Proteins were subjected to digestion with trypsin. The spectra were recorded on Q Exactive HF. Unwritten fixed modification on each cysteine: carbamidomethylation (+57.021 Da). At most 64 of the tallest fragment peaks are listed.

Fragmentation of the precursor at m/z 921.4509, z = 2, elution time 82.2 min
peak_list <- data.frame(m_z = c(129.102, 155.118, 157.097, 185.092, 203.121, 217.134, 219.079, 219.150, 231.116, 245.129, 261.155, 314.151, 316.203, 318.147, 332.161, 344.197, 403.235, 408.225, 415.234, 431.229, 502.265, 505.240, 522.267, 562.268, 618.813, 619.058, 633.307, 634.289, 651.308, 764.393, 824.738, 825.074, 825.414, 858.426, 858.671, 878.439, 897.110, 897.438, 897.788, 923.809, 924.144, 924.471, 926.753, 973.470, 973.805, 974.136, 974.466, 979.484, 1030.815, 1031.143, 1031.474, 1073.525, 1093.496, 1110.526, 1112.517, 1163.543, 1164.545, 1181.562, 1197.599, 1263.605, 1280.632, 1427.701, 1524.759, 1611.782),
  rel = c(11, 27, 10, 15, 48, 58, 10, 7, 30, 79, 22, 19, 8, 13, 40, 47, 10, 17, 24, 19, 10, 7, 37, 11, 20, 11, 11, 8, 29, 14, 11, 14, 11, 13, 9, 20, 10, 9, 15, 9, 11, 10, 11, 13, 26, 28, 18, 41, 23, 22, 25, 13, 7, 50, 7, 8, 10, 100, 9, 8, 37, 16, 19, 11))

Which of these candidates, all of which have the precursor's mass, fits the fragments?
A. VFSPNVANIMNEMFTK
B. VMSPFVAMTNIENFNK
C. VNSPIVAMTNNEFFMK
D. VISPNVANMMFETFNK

B.

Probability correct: 99%
What each peak is: 129.102 -> y1-H2O+, 157.097 -> int. SP-CO, 185.092 -> int. SP, 203.121 -> a2+, 217.134 -> int. PF-CO, 219.079 -> int. MS, 231.116 -> b2+, 245.129 -> int. PF, 261.155 -> y2+, 314.151 -> int. SPF-H2O, 318.147 -> b3+, 332.161 -> int. SPF, 344.197 -> int. PFV, 408.225 -> y3+, 415.234 -> int. PFVA, 431.229 -> int. SPFV, 505.240 -> y4-NH3+, 522.267 -> y4+, 562.268 -> b5+, 634.289 -> y5-NH3+, 651.308 -> y5+, 764.393 -> y6+, 878.439 -> y7+, 979.484 -> y8+, 1093.496 -> y9-NH3+, 1110.526 -> y9+, 1163.543 -> y10-H2O+, 1164.545 -> y10-NH3+, 1181.562 -> y10+, 1263.605 -> y11-NH3+, 1280.632 -> y11+, 1427.701 -> y12+, 1524.759 -> y13+, 1611.782 -> y14+